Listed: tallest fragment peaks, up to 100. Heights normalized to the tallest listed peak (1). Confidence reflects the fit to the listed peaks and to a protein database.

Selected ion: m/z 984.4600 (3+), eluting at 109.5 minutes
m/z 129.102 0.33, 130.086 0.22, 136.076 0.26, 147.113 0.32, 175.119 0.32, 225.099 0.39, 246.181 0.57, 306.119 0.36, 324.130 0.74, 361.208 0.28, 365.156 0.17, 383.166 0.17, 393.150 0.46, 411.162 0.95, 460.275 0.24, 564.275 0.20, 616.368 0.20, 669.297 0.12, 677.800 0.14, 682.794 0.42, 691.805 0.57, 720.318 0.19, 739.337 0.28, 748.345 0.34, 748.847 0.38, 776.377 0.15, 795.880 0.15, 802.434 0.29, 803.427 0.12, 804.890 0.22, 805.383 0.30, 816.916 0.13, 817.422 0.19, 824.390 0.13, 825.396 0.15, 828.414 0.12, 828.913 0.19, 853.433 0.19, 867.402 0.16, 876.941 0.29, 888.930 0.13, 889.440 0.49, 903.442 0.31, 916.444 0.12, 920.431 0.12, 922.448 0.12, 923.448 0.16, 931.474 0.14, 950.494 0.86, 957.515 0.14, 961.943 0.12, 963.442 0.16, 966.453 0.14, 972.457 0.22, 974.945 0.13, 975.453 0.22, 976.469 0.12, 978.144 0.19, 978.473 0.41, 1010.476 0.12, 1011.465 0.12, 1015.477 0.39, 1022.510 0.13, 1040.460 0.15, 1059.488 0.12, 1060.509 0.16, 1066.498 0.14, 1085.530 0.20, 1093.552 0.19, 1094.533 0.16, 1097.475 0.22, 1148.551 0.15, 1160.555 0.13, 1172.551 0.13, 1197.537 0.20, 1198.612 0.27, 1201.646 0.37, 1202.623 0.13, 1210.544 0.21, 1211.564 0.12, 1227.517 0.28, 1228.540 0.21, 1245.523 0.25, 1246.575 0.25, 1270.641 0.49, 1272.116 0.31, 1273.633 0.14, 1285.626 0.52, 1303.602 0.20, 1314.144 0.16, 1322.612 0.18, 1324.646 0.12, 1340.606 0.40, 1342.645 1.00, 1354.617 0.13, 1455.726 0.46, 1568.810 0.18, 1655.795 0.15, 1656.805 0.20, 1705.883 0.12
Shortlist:
  EGHSPEGSTVTYHLLGPQEEGEGVVDVK with an M+1 precursor [good, 90%]
Modified residues: none
Formula: C127H196N34O47
Monoisotopic mass: 2949.3992 Da
Matched intensity: 52%
Bond coverage: 15 of 27
From protein: Peroxisomal membrane protein PEX14 (PEX14, O75381)
Location: 279-306
Observed mass: 2950.358 Da (M+1 peak)
Stretches of unproven order: E1-H3, P5-Y12, P17-Q18, G21-E22, G23-V24
Interpreted peaks: y13 at 1342.645, b4 at 411.162, b3 at 324.130, y2 at 246.181, b13 2+ at 691.805, y12 at 1285.626, y24 2+ at 1270.641, y14 at 1455.726, b4-H2O at 393.150, b13-H2O 2+ at 682.794, prec-NH3 3+ at 978.473, internal-HS at 225.099, b14 2+ M+1 at 748.847, b3-H2O at 306.119, b14 2+ at 748.345, y1-H2O at 129.102, y1 at 147.113, y8 at 802.434, b12-H2O at 1227.517, b14-H2O 2+ at 739.337, y3 at 361.208, Y immonium at 136.076, b12 at 1245.523, y4 at 460.275, b15 2+ at 804.890, y1-NH3 at 130.086, y6 at 616.368, y16 2+ at 853.433, prec-H2O 3+ at 978.144, y15 at 1568.810, a4 at 383.166, y25 2+ at 1314.144, y10 at 1060.509, b15-H2O 2+ at 795.880, y9 at 931.474, b20-NH3 2+ at 1066.498, b16-H2O 2+ at 824.390, y16 at 1705.883, b19 2+ at 1010.476, y13-H2O at 1324.646

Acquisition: This sample is of Homo sapiens origin. The sample: run type: fraction series; strain: HEK293; material: cells; dose: 250 µg peptide; fraction: 02. The digestion used trypsin. Fragmentation mode: HCD.